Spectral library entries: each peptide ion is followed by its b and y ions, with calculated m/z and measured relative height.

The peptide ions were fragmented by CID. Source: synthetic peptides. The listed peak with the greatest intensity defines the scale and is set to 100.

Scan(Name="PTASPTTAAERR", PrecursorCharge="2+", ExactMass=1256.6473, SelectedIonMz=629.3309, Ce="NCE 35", peakList={199.1077: (14, "b2"), 270.1448: (8, "b3"), 331.2201: (94, "y2"), 357.1768: (28, "b4"), 451.2462: (50, "y8^2"), 454.2296: (6, "b5"), 460.2627: (8, "y3"), 494.7621: (33, "y9^2"), 530.2807: (47, "y10^2"), 531.2997: (100, "y4"), 542.2751: (44, "b11^2"), 555.2773: (11, "b6"), 580.8046: (33, "y11^2"), 602.3369: (22, "y5"), 656.3250: (3, "b7"), 703.3846: (6, "y6"), 727.3621: (17, "b8"), 798.3992: (6, "b9"), 804.4323: (3, "y7"), 901.4850: (39, "y8"), 927.4418: (53, "b10"), 988.5170: (6, "y9"), 1059.5542: (6, "y10"), 1083.5430: (61, "b11")})

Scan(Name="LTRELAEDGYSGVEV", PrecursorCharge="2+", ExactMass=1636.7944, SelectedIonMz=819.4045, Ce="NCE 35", peakList={247.1288: (4, "y2"), 346.1973: (2, "y3"), 371.2401: (2, "b3"), 403.2187: (2, "y4"), 490.2508: (11, "y5"), 500.2827: (5, "b4"), 574.7828: (3, "b10^2"), 613.3668: (19, "b5"), 618.2988: (2, "b11^2"), 646.8095: (7, "b12^2"), 653.3141: (4, "y6"), 684.4039: (24, "b6"), 696.3437: (33, "b13^2"), 710.3356: (16, "y7"), 712.3386: (7, "y13^2"), 760.8650: (100, "b14^2"), 762.8625: (7, "y14^2"), 813.4465: (9, "b7"), 825.3625: (1, "y8"), 928.4734: (33, "b8"), 954.4051: (23, "y9"), 985.4949: (14, "b9"), 1025.4421: (12, "y10"), 1138.5262: (6, "y11"), 1148.5582: (45, "b10"), 1235.5902: (17, "b11"), 1267.5688: (2, "y12"), 1292.6117: (8, "b12"), 1391.6802: (55, "b13")})

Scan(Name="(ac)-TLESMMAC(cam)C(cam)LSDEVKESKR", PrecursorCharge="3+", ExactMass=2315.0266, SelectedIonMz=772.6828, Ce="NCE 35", peakList={257.1496: (2, "b2"), 386.1922: (8, "b3"), 390.2459: (1, "y3"), 438.2509: (1, "y7^2"), 473.2242: (9, "b4"), 495.7644: (4, "y8^2"), 519.2885: (2, "y4"), 539.2804: (6, "y9^2"), 604.2647: (7, "b5"), 647.3835: (1, "y5"), 675.8377: (7, "y11^2"), 735.3052: (10, "b6"), 746.4519: (2, "y6"), 755.8531: (26, "y12^2"), 791.3716: (53, "y13^2"), 806.3423: (4, "b7"), 856.8918: (71, "y14^2"), 875.4945: (2, "y7"), 922.4121: (43, "y15^2"), 966.3729: (100, "b8"), 990.5214: (1, "y8"), 1030.4495: (44, "y17^2"), 1071.4647: (4, "b18^2"), 1086.9915: (1, "y18^2")})